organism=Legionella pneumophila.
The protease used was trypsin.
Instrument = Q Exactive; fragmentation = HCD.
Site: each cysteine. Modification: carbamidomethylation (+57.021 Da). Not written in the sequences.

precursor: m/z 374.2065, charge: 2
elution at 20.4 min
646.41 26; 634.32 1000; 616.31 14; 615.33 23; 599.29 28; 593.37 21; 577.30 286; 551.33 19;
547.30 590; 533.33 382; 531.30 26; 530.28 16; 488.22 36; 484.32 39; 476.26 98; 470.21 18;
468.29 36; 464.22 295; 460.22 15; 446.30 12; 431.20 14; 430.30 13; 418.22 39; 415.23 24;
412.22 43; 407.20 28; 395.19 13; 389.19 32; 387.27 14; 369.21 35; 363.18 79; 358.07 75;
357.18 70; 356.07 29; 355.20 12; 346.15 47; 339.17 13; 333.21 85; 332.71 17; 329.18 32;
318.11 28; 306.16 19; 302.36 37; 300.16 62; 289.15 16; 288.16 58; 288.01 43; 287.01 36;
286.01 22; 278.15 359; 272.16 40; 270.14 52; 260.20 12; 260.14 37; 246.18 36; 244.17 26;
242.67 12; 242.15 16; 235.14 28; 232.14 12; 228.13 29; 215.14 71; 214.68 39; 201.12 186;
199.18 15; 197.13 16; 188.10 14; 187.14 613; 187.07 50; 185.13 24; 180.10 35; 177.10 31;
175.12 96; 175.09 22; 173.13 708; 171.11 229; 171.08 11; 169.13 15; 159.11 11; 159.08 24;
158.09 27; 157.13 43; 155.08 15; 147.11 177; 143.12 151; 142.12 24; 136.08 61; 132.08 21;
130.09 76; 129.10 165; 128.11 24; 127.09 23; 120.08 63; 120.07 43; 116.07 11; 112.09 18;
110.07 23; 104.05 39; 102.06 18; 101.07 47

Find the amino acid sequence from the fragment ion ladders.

A precursor at m/z 374.2065 with charge 2+ means a neutral mass of 746.398 Da.

Starting from water plus a proton (19.018), the y series reads from the C-terminus:
y1 147.11: +128.09 = K
y2 278.15: +131.04 = M
y3 407.20: +129.05 = E
y4 464.22: +57.02 = G
y5 577.30: +113.08 = L/I
y6 634.32: +57.02 = G
Going from the last y ion to the whole peptide (MH+): 113.09 = L/I

LGLGEMK, calculated mass 746.400 Da, is the peptide that was matched. The mass differences alone cannot distinguish L from I.

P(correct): 99%
Annotated peaks: y6 634.32, y2 278.15, y4 464.22, y5 577.30, b2 171.11, y1 147.11, y1-H2O 129.10, a2 143.12, y1-NH3 130.09, internal GLGE 357.18, internal LGE 300.16, imm M 104.05, y2-H2O 260.14, y3-H2O 389.19, internal GLG 228.13, internal GEM 318.11, y3 407.20, imm E 102.06, y5^2 289.15, internal LGEM 431.20, y6-H2O 616.31